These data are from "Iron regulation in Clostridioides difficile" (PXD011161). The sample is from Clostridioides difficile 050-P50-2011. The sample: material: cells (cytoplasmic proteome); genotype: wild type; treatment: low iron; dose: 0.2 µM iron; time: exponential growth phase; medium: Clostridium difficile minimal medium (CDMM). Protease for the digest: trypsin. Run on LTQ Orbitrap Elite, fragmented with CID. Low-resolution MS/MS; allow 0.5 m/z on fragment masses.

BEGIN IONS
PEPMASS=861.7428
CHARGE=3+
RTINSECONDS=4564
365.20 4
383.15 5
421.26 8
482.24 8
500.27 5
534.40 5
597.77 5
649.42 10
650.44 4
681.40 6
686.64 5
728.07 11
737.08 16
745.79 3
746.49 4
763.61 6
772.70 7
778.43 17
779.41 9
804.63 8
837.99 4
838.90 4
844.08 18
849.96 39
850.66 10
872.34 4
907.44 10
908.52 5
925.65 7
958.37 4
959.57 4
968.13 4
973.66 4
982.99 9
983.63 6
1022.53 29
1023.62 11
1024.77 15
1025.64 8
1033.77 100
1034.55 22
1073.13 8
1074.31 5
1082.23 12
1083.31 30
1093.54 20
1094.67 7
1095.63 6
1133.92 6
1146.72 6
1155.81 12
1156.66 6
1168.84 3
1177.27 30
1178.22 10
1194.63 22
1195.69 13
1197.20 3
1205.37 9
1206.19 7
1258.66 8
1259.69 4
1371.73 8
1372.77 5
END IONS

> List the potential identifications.
ETSTVTDEIHYLTADEEDLFVR, confident

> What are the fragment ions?
421.26: y3; 534.40: y4; 649.42: y5; 778.43: y6; 907.44: y7; 1022.53: y8; 1093.54: y9; 1194.63: y10; 597.77: y10++; 804.63: y13++; 925.65: y15++; 982.99: y16++; 1033.77: y17++; 1083.31: y18++; 1177.27: y20++; 745.79: b13++; 968.13: b17++; 1082.23: b19++; 1155.81: b20++; 1205.37: b21++; 500.27: b5-H2O; 958.37: b9-H2O; 1258.66: b11-H2O; 1371.73: b12-H2O; 737.08: b13-H2O++; 650.44: y5 13C; 779.41: y6 13C; 908.52: y7 13C; 1023.62: y8 13C; 1094.67: y9 13C; 1195.69: y10 13C; 1259.69: b11-H2O 13C; 1372.77: b12-H2O 13C